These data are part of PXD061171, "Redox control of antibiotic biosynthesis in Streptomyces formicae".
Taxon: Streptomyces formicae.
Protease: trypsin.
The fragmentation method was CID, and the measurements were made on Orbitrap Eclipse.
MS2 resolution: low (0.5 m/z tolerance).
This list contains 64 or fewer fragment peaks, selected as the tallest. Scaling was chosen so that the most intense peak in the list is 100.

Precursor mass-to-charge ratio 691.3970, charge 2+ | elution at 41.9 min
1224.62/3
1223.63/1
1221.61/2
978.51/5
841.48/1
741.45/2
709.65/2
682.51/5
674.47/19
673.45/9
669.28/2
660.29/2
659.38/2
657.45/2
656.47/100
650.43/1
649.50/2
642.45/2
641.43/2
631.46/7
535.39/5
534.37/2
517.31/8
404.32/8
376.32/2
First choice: (tmtpro)-VHTVPNPTGR (0.90)
Chemical formula: C54[13C]7H101N17[15N]2O17 | Error: -0.3 ppm | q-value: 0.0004 | Neutral mass: 1380.779 Da | Order taken from the database: H2-V4, P5-R10
Interpreted peaks:
* 641.43 = y(6)
* 978.51 = y(9)
* 404.32 = b(1)
* 741.45 = b(4)
* 376.32 = a(1)
* 682.51 = parent-H2O(2+)